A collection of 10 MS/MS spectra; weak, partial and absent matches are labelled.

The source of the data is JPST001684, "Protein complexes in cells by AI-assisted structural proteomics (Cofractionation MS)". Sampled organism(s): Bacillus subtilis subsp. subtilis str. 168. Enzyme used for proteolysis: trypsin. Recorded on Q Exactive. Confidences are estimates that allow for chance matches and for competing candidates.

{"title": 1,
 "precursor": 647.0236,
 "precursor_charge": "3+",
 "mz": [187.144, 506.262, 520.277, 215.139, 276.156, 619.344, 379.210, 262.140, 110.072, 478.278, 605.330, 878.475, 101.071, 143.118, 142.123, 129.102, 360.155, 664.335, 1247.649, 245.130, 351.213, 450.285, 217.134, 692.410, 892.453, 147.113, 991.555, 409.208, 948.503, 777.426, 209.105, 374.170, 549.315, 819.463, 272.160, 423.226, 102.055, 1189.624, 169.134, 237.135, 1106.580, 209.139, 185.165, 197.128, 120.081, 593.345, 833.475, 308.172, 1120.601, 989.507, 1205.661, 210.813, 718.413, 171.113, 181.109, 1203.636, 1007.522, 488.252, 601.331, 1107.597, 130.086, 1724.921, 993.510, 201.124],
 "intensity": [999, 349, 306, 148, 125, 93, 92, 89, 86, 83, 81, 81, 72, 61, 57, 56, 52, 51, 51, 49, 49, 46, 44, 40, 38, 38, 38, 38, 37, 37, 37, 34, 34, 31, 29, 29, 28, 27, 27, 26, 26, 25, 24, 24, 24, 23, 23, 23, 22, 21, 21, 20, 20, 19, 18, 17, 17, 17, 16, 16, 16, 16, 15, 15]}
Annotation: no ion series assigned
Plausible peptides: none found

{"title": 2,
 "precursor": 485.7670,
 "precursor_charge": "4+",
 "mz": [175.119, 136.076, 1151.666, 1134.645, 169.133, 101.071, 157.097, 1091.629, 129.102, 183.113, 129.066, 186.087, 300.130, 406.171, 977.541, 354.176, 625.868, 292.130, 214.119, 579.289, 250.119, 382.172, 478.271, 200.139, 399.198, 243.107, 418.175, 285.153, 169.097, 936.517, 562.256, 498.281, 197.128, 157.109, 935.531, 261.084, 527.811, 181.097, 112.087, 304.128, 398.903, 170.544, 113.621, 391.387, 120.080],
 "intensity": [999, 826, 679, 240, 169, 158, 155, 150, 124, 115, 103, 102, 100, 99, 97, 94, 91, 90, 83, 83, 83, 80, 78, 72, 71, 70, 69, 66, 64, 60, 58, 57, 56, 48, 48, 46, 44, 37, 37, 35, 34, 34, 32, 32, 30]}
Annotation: 175.119 y1, 478.271 y7^2+, 527.811 y8^2+, 1151.666 y9, 625.868 y10^2+, 157.097 b2, 214.119 b3, 285.153 b4, 399.198 b5, 562.256 b6, 157.109 y1-H2O, 1134.645 y9-NH3, 382.172 b5-NH3, 129.102 a2, 129.066 int(GA), 169.133 int(VP-CO), 186.087 int(AN), 197.128 int(VP), 243.107 int(GAN), 292.130 int(YQ), 300.130 int(GGAN), 406.171 int(NYQ), 101.071 imm(Q), 112.087 imm(R-NH3), 136.076 imm(Y)
Plausible peptides:
* VGGANYQVPVE[Methyl]VRPERR - 25%
* VGGANYQVPVEVRPE[Methyl]RR - 25%
* VGGANYQVPVEVR[Methyl]PERR - 20%
* VGGANYQVPVEVRPER[Methyl]R - 20%
The fragments leave the site open.

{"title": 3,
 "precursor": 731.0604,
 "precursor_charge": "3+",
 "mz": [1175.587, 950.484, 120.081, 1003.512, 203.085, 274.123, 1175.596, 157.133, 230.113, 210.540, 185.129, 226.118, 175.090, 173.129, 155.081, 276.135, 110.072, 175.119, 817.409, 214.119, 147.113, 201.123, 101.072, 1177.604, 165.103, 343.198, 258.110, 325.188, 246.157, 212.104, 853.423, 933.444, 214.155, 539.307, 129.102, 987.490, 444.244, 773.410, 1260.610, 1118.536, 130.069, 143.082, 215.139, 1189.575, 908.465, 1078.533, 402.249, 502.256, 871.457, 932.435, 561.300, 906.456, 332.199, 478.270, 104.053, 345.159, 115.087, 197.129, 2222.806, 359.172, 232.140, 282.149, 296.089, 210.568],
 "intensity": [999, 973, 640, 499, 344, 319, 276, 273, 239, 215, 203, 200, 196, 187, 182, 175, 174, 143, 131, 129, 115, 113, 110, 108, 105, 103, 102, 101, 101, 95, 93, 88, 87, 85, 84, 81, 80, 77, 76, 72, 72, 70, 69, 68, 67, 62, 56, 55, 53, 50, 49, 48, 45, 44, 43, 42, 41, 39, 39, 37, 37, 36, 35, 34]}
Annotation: 175.119 y1, 402.249 y3, 539.307 y4, 853.423 y7, 950.484 y8, 1078.533 y10, 1175.587 y11, 185.129 b2, 332.199 b3, 561.300 b5, 933.444 y8-NH3, 1003.512 y9-H2O, 502.256 y9-H2O^2+, 157.133 a2, 155.081 int(PG), 197.129 int(TL-H2O), 212.104 int(QT-H2O), 215.139 int(TL), 226.118 int(PGA), 230.113 int(QT), 258.110 int(NE[Methyl]), 276.135 int(FQ), 325.188 int(QTL-H2O), 343.198 int(QTL), 444.244 int(QTLT), 101.072 imm(Q), 110.072 imm(H), 120.081 imm(F)
Plausible peptides:
* ALFQTLTQLPGAPGNE[Methyl]HQVR - 85%

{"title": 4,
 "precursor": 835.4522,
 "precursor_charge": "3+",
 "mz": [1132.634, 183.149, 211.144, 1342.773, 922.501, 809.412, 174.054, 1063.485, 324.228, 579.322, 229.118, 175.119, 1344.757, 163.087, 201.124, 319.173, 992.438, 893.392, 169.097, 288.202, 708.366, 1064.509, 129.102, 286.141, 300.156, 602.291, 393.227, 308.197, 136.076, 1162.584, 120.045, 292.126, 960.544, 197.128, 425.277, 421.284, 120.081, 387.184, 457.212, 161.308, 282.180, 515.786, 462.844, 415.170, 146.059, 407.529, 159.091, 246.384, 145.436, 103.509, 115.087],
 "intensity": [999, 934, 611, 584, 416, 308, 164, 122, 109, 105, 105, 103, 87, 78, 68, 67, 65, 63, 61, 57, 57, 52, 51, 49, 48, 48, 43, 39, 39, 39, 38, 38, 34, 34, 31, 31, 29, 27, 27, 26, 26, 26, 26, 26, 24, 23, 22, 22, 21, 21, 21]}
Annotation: 175.119 y1, 393.227 y3, 579.322 y5, 708.366 y6, 809.412 y7, 922.501 y8, 1132.634 y10, 1342.773 y12, 292.126 b2, 893.392 b8, 1063.485 b10, 1162.584 b11, 163.087 a1, 183.149 int(PL-CO), 197.128 int(VP), 201.124 int(LD-CO), 211.144 int(PL), 229.118 int(LD), 286.141 int(DLG), 300.156 int(ALD), 308.197 int(PLP), 324.228 int(LPI), 387.184 int(SALD), 425.277 int(PIIT), 120.081 imm(F), 159.091 imm(W)
Plausible peptides:
* W[Trp->Kynurenin]TSQSALDLGVPLPIITESVFAR - 90%

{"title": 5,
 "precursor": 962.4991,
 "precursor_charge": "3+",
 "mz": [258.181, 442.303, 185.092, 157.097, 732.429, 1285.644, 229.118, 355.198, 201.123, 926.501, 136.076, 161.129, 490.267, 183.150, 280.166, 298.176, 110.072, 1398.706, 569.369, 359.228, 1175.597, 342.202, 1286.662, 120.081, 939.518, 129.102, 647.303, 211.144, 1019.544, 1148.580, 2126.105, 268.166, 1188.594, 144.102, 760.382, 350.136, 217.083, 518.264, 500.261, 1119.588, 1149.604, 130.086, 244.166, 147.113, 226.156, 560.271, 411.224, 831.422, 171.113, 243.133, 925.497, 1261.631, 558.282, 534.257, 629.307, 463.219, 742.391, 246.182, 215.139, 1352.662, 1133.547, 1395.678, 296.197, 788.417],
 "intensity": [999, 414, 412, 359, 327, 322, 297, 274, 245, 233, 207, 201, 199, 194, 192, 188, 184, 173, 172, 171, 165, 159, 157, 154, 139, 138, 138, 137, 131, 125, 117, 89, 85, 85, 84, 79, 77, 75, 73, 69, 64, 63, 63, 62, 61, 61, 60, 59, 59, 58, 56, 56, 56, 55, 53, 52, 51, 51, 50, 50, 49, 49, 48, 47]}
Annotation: no ion series assigned
Plausible peptides: no peptide assigned

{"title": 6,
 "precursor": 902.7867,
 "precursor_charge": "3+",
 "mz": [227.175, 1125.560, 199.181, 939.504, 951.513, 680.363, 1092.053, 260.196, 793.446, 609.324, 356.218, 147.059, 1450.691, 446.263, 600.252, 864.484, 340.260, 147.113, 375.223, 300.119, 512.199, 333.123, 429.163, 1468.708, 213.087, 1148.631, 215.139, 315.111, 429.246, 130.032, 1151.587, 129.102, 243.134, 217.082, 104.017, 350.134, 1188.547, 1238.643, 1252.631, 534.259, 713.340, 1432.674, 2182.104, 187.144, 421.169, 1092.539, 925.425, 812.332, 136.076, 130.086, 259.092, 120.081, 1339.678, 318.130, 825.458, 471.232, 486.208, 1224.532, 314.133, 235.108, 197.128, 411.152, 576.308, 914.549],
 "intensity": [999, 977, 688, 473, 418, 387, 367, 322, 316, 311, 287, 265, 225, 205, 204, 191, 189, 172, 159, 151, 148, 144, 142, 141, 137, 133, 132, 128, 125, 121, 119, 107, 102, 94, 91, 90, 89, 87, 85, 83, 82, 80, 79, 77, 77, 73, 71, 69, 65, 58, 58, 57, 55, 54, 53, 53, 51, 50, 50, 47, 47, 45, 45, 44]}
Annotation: 147.113 y1, 260.196 y2, 375.223 y3, 446.263 y4, 609.324 y5, 680.363 y6, 793.446 y7, 864.484 y8, 951.513 y9, 1125.560 y10, 1238.643 y11, 227.175 b2, 340.260 b3, 825.458 b7, 939.504 b8, 1151.587 b10, 1252.631 b11, 1468.708 b13, 129.102 y1-H2O, 130.086 y1-NH3, 1450.691 b13-H2O, 199.181 a2, 187.144 int(TI-CO), 197.128 int(TI-H2O), 213.087 int(PD), 215.139 int(TI), 217.082 int(DT), 235.108 int(AY), 300.119 int(TDT-H2O), 314.133 int(PDT), 315.111 int(C[+71.0371]SA-H2O), 318.130 int(TDT), 333.123 int(C[+71.0371]SA), 350.134 int(YAD), 421.169 int(AYAD), 429.163 int(PDTD), 471.232 int(IFGH[+15.9949]), 486.208 int(FGH[+15.9949]Q), 120.081 imm(F), 136.076 imm(Y)
Plausible peptides:
* ILIFGH[+15.9949]QNPDTDTIC[+71.0371]SAIAYADLK - 35%

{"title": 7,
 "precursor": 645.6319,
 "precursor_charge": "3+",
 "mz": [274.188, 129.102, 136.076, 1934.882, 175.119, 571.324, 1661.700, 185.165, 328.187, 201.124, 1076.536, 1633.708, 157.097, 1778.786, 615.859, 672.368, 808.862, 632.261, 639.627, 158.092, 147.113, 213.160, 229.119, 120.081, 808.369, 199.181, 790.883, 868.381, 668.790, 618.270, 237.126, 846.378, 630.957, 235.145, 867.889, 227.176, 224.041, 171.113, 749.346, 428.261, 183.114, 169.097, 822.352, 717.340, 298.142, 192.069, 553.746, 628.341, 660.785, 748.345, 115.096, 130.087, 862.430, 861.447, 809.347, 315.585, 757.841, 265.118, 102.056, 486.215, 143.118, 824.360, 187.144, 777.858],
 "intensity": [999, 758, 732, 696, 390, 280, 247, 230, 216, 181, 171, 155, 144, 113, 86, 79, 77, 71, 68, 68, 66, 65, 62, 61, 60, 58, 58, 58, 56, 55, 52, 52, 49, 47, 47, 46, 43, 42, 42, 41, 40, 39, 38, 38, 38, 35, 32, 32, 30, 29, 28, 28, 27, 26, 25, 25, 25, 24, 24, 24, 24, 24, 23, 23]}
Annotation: 175.119 y1, 274.188 y2, 571.324 y5, 672.368 y6, 757.841 y14^2+, 808.369 y15^2+, 1778.786 y16, 157.097 b2, 1661.700 b16, 158.092 y1-NH3, 129.102 a2, 1633.708 a16, 639.627 precursor-H2O^3+, 1934.882 precursor, 143.118 int(AV-CO), 169.097 int(PA), 171.113 int(AV), 183.114 int(VT-H2O), 201.124 int(VT), 229.119 int(EV), 237.126 int(YT-CO), 265.118 int(YT), 298.142 int(PAE), 102.056 imm(E), 136.076 imm(Y)
Plausible peptides:
* GVYTAVTGPSYETPAEVR with a calcium ion in place of two protons (+37.947 Da) (unlocalised) - 40%

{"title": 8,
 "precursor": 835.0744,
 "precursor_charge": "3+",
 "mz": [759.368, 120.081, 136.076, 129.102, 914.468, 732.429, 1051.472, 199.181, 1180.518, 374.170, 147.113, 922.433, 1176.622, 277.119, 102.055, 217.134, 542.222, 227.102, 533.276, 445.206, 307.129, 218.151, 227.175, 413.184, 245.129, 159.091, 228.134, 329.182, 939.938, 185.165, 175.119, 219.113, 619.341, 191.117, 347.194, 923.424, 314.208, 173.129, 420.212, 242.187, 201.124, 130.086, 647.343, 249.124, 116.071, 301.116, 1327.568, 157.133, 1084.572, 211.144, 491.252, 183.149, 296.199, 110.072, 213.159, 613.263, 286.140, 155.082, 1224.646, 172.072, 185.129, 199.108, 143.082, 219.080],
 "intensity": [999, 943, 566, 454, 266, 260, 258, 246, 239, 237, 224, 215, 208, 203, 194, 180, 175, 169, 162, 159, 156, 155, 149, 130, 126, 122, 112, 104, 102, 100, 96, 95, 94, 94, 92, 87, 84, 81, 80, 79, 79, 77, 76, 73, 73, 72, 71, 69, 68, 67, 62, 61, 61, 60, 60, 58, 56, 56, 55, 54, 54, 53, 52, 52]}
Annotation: 147.113 y1, 218.151 y2, 347.194 y3, 533.276 y4, 759.368 y6, 922.433 y7, 1051.472 y8, 1180.518 y9, 242.187 b2, 732.429 b6, 1176.622 b10, 129.102 y1-H2O, 130.086 y1-NH3, 201.124 y2-NH3, 329.182 y3-H2O, 157.133 int(LA-CO), 185.129 int(LA), 191.117 int(AF-CO), 199.108 int(PE-CO), 217.134 int(PF-CO), 219.113 int(AF), 227.102 int(PE), 245.129 int(PF), 249.124 int(FE-CO), 277.119 int(FE), 307.129 int(YE[Methyl]), 374.170 int(PFE), 413.184 int(PEW), 420.212 int(YE[Methyl]L), 445.206 int(APFE), 491.252 int(YE[Methyl]LA), 542.222 int(PEWE), 613.263 int(PEWEA), 102.055 imm(E), 120.081 imm(F), 136.076 imm(Y), 159.091 imm(W)
Plausible peptides:
* LKYE[Methyl]LAPFEAFEEYPEWEAK - 85%

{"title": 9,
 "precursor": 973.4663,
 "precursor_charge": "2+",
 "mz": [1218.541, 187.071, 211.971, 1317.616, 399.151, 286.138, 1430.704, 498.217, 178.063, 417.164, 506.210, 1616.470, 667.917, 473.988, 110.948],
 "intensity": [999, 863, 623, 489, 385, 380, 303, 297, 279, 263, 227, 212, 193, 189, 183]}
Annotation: 506.210 y4, 1218.541 y10, 1317.616 y11, 1430.704 y12, 417.164 b4, 399.151 b4-H2O, 498.217 b5-H2O, 187.071 int(GE), 286.138 int(GEV)
Plausible peptides:
* ETGEVLVNENELIDEDK - 90%

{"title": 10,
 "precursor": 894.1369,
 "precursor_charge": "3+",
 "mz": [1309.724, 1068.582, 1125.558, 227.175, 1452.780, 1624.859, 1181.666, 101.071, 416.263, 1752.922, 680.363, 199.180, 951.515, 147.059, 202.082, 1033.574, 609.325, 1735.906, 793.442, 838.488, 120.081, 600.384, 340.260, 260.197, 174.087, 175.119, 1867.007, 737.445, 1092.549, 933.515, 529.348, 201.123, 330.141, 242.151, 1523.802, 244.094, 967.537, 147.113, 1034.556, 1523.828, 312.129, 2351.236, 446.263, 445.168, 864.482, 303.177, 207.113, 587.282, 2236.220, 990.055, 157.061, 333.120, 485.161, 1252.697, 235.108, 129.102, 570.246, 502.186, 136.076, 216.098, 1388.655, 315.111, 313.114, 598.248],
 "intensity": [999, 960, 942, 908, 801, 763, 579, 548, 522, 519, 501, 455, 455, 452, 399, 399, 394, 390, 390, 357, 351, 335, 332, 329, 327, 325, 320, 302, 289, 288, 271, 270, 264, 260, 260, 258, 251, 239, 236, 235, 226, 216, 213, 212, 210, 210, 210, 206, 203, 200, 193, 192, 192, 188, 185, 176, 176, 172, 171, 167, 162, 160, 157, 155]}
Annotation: no ion series assigned
Plausible peptides: none found